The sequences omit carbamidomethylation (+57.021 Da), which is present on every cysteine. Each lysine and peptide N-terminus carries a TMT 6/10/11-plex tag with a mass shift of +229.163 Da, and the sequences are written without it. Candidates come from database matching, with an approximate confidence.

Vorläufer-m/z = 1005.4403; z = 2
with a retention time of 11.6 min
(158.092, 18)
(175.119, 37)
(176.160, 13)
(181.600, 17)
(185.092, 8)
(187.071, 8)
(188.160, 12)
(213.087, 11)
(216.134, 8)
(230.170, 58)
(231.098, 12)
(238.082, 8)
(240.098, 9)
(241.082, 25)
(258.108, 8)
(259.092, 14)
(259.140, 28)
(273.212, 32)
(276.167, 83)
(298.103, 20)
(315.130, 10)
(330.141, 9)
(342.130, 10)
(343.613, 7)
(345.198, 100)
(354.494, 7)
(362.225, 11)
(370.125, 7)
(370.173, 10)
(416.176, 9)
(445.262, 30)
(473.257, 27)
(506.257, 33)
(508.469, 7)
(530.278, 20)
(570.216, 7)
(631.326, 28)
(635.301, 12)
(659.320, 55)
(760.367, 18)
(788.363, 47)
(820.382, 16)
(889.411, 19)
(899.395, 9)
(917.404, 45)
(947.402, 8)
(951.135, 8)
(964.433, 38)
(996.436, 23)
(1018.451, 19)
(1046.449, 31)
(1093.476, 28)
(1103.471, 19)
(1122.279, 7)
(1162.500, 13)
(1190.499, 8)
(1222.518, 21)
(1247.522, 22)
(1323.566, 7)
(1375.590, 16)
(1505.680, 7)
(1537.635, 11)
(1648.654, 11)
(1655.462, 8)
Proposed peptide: DQGEEEEGSGQETETR
Conf.: 99%
Alternatives: none in contention
Modified residues: only the fixed ones
Formula: C75[13C]4H125N22[15N]O38
Error: +0.0 ppm
Share of listed intensity explained: 83%
Backbone bonds with an ion: 14 of 15
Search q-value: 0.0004
Protein's organism: Rattus norvegicus
Measured neutral mass: 2008.866 Da
Residues whose order the peaks leave open: T13-E14
Labelled peaks:
(158.092, 18) (y1-NH3)
(175.119, 37) (y1)
(176.160, 13) (unknown)
(181.600, 17) (unknown)
(185.092, 8) (unknown)
(187.071, 8) (int(GE))
(188.160, 12) (unknown)
(213.087, 11) (int(ET-H2O))
(216.134, 8) (unknown)
(230.170, 58) (whole tag)
(231.098, 12) (int(ET))
(238.082, 8) (unknown)
(240.098, 9) (int(QE-H2O))
(241.082, 25) (int(EE-H2O))
(258.108, 8) (int(QE))
(259.092, 14) (int(EE))
(259.140, 28) (y2-NH3)
(273.212, 32) (unknown)
(276.167, 83) (y2)
(298.103, 20) (unknown)
(315.130, 10) (int(QGE))
(330.141, 9) (int(GSGQ))
(342.130, 10) (unknown)
(343.613, 7) (unknown)
(345.198, 100) (b1)
(354.494, 7) (unknown)
(362.225, 11) (unknown)
(370.125, 7) (unknown)
(370.173, 10) (unknown)
(416.176, 9) (int(GQET))
(445.262, 30) (a2)
(473.257, 27) (b2)
(506.257, 33) (y4)
(508.469, 7) (unknown)
(530.278, 20) (b3)
(570.216, 7) (unknown)
(631.326, 28) (a4)
(635.301, 12) (y5)
(659.320, 55) (b4)
(760.367, 18) (a5)
(788.363, 47) (b5)
(820.382, 16) (y7)
(889.411, 19) (a6)
(899.395, 9) (b6-H2O)
(917.404, 45) (b6)
(947.402, 8) (y9-NH3)
(951.135, 8) (unknown)
(964.433, 38) (y9)
(996.436, 23) (prec-H2O^2)
(1018.451, 19) (a7)
(1046.449, 31) (b7)
(1093.476, 28) (y10)
(1103.471, 19) (b8)
(1122.279, 7) (unknown)
(1162.500, 13) (a9)
(1190.499, 8) (b9)
(1222.518, 21) (y11)
(1247.522, 22) (b10)
(1323.566, 7) (unknown)
(1375.590, 16) (b11)
(1505.680, 7) (unknown)
(1537.635, 11) (y14)
(1648.654, 11) (y15-NH3)
(1655.462, 8) (unknown)

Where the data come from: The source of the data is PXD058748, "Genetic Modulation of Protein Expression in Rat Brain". The specimen is from Rattus norvegicus. Conditions of this sample: material: whole brain. Digestion protease: trypsin. MS instrument: Orbitrap Fusion | fragmentation: HCD.